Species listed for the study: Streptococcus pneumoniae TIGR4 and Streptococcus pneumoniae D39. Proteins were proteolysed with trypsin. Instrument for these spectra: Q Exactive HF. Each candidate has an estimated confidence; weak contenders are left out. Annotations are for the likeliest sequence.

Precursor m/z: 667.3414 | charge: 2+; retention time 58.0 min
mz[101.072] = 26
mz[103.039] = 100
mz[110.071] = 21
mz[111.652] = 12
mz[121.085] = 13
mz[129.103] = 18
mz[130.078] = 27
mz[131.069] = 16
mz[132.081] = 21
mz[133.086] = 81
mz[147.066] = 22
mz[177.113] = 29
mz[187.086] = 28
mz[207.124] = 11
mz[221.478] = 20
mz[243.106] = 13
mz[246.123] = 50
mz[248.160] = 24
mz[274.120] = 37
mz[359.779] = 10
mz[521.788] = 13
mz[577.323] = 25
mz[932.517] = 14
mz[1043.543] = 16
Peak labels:
immonium Q	101.072
y1-18	129.103
a2	246.123
y2	248.160
b2	274.120
y9-18^2	521.788
y5	577.323
y8	932.517
y9-17	1043.543
Likeliest peptide: SWQNLQTEVTK
Confidence in the match: 0.90
Modified residues: none
Error: +0.7 ppm
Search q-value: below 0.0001
Protein match: Zinc metalloprotease ZmpB (zmpB, Q9L7Q2)
Position in protein: 505-515
Stretches of unproven order: S1-W2, N4-Q6, T7-V9, T10-K11